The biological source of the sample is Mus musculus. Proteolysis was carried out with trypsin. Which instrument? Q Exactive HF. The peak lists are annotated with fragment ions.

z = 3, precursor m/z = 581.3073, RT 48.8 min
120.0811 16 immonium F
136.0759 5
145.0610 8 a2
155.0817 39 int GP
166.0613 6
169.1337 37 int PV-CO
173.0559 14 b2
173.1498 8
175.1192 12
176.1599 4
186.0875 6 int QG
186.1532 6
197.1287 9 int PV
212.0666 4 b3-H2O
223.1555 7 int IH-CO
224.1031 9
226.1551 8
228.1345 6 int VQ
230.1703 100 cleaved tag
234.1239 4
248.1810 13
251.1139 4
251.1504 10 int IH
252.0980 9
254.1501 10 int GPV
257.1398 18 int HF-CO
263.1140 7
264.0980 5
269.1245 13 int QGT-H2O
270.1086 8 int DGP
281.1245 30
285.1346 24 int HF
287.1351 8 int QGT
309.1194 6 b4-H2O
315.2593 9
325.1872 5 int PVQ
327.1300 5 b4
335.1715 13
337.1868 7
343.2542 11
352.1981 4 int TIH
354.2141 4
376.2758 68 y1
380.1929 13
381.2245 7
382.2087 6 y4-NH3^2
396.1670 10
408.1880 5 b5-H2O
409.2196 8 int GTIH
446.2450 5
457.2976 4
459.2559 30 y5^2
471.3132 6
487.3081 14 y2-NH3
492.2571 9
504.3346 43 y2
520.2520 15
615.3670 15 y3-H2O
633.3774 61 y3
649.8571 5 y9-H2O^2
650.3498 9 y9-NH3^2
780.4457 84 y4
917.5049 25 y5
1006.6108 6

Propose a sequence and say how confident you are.
GDGPVQGTIHFEQK(tmt), confident

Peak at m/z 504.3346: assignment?
The peak at m/z 504.3346 belongs to y2, i.e. the last 2 residues (QK), charge 1+.

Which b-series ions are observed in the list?
b2 and b4.

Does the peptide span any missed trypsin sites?
No, none.